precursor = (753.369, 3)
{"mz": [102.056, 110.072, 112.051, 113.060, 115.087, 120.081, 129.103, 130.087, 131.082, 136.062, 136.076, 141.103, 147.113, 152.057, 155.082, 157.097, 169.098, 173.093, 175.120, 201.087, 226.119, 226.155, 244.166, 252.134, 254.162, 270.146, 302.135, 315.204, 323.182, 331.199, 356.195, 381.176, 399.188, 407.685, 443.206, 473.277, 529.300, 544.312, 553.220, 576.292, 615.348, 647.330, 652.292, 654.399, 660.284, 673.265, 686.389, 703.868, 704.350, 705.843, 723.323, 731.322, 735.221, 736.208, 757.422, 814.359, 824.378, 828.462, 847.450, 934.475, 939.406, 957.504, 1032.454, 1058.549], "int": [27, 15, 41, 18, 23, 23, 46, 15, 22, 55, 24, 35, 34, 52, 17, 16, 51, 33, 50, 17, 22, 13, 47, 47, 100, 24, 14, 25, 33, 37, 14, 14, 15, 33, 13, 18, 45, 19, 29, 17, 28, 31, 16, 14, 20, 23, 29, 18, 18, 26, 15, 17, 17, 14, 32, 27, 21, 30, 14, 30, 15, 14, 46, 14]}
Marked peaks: 254.162 [b2]; 244.166 [y2]; 252.134 [int(PAT-H2O)]; 129.103 [y1-H2O]; 1032.454 [b10]; 331.199 [y3]; 147.113 [y1]; 323.182 [b3-H3PO4]; 407.685 [b8-H2O++]; 757.422 [y9]; 828.462 [y10]; 934.475 [b10-H3PO4]; 686.389 [y8]; 615.348 [y7]; 814.359 [b8-H2O]; 102.056 [immonium E]; 270.146 [int(PAT)]; 660.284 [b6]; 544.312 [y6]; 473.277 [y5]; 731.322 [b7]; 157.097 [y3-H2O++]; 130.087 [y1-NH3]; 399.188 [int(TAEP)]; 302.135 [int(TAE)]; 1058.549 [y12]; 957.504 [y11]; 443.206 [b9-H2O++]; 226.155 [y2-H2O]
Possible sequences:
- RPS(ph)PAAATAEPATEAAAAAAASPK, 90%
Mods: phosphorylation on S3 | Formula: C92H153N28O36P | Calculated mass: 2257.0740 Da | From protein: histone deacetylase (hda-3, Q7SEB0) | Organism: Neurospora crassa | Measured neutral mass: 2257.085 Da | Order taken from the database: R1-P2, S3-A6, T8-E10, P11-A12

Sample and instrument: In terms of species, the sample is from Neurospora crassa. Conditions of this sample: strain: FGSC 2489; genotype: wild type; medium: Vogel's salts, pre-grown on 2% sucrose; treatment: D-xylose; dose: 2 mM; time: 2 minute; extract: IMAC phosphopeptide enrichment. Proteolysis: trypsin. Acquisition instrument: Q Exactive.